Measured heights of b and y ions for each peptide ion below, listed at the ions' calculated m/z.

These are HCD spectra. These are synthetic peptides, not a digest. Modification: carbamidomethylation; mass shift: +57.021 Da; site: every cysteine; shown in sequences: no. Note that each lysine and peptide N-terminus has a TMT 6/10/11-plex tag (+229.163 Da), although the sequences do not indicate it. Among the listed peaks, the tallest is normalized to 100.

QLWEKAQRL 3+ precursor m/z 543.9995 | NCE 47
132.102 (4) <y1>,
288.203 (8) <y2>,
358.229 (100) <b1>,
416.262 (4) <y3>,
422.782 (5) <y5^2+>,
471.313 (62) <b2>,
487.299 (23) <y4>,
572.350 (27) <b5^2+>,
580.343 (14) <y7^2+>,
607.869 (6) <b6^2+>,
636.885 (6) <y8^2+>,
657.392 (25) <b3>,
671.898 (9) <b7^2+>,
786.435 (20) <b4>,
844.557 (2) <y5>,
1159.678 (8) <y7>

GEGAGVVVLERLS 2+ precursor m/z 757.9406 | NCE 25
287.192 (5) <b1>,
375.235 (27) <y3>,
416.234 (28) <b2>,
473.256 (5) <b3>,
544.293 (9) <b4>,
617.362 (6) <y5>,
648.877 (57) <b11^2+>,
700.383 (16) <b6>,
705.419 (100) <b12^2+>,
716.430 (10) <y6>,
799.451 (18) <b7>,
815.499 (7) <y7>,
898.520 (15) <b8>,
971.588 (7) <y9>,
1011.604 (8) <b9>,
1099.647 (11) <y11>,
1140.646 (5) <b10>

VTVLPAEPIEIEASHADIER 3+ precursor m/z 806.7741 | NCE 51
175.119 (34) <y1>,
304.162 (4) <y2>,
329.239 (46) <b1>,
370.688 (2) <y6^2+>,
417.246 (23) <y3>,
430.286 (96) <b2>,
529.355 (100) <b3>,
532.273 (5) <y4>,
603.310 (7) <y5>,
642.439 (81) <b4>,
739.492 (3) <b5>,
740.369 (3) <y6>,
810.529 (9) <b6>,
827.401 (3) <y7>,
898.438 (4) <y8>,
939.571 (6) <b7>,
1027.480 (2) <y9>,
1140.564 (1) <y10>

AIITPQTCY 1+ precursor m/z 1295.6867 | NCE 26
301.207 (5) <b1>,
414.291 (18) <b2>,
443.159 (3) <y3>,
527.375 (33) <b3>,
628.423 (100) <b4>,
668.271 (30) <y5>,
769.319 (12) <y6>,
853.534 (13) <b6>,
882.403 (2) <y7>,
954.582 (12) <b7>,
995.487 (2) <y8>,
1114.613 (11) <b8>

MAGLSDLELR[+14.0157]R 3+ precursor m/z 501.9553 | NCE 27
175.119 (14) <y1>,
229.664 (22) <y3^2+>,
294.185 (2) <y4^2+>,
350.727 (100) <y5^2+>,
361.211 (2) <b1>,
408.240 (3) <y6^2+>,
432.248 (2) <b2>,
451.756 (2) <y7^2+>,
458.320 (2) <y3>,
489.269 (7) <b3>,
536.809 (2) <y9^2+>,
572.328 (3) <y10^2+>,
587.362 (1) <y4>,
602.353 (6) <b4>,
665.374 (13) <b10^2+>,
689.385 (2) <b5>,
804.412 (24) <b6>,
1046.539 (4) <b8>